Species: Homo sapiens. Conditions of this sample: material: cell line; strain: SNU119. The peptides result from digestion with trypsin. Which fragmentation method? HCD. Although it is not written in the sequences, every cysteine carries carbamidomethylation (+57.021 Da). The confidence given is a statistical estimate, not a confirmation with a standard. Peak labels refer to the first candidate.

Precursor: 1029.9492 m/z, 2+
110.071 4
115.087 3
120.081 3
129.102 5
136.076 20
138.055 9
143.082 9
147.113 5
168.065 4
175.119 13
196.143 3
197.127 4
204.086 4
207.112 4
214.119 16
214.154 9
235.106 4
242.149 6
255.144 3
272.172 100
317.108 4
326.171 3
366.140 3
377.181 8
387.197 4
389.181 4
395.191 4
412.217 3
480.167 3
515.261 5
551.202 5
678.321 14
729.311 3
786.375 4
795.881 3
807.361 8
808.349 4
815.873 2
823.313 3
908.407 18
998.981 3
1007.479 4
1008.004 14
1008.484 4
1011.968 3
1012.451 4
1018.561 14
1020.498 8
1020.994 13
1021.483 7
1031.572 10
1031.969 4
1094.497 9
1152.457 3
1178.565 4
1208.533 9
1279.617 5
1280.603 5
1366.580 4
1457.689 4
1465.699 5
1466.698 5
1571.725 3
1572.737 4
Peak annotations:
m/z 272.172: y2
m/z 136.076: immonium Y
m/z 908.407: y7
m/z 214.119: b2
m/z 678.321: y5
m/z 175.119: y1
m/z 143.082: b1
m/z 1208.533: y9
m/z 1094.497: y8
m/z 807.361: y6
m/z 377.181: b3
m/z 515.261: y4
m/z 235.106: internal AY
m/z 387.197: y3
m/z 317.108: internal SND
m/z 207.112: internal AY-CO
m/z 115.087: a1
m/z 255.144: y2-NH3
Sequence: [+43.0058]-VAYSNDSANWTEYQDPR - 99%
Modifications: carbamylation on the N-terminus
Elemental formula: C88H123N25O33
Precursor mass error: +6.0 ppm
Explained intensity: 53%
Cleavages seen: 12 of 16
Source protein: Lactadherin (MFGE8, Q08431)
Residues: 321-337
Observed mass: 2057.884 Da
Residues whose order the peaks leave open: S4-A8